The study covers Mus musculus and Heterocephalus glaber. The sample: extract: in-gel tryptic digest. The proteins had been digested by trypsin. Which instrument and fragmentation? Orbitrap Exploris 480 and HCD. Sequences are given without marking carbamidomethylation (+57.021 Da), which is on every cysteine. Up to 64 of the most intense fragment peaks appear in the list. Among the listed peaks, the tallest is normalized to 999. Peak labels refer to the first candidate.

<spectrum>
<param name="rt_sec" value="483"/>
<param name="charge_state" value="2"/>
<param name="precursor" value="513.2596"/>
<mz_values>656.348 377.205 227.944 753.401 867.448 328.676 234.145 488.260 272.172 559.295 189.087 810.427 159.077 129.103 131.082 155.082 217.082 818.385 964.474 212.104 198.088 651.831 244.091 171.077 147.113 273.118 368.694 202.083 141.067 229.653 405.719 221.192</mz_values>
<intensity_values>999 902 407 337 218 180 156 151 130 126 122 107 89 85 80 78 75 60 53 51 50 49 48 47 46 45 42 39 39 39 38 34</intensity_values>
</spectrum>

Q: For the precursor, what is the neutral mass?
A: (m/z − 1.00728) × 2 = 1024.505 Da.

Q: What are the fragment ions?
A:
a2	131.082
b2-H2O	141.067
int. GP	155.082
b2	159.077
b3-H2O	198.088
int. SGG	202.083
int. GGP	212.104
b4	273.118
y6²⁺	328.676
y7-NH3²⁺	368.694
y7²⁺	377.205
y8²⁺	405.719
y4	488.260
y5	559.295
y6	656.348
y7	753.401
y8	810.427
y9	867.448

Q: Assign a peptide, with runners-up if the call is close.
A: ASGGPPAGQQR (99%)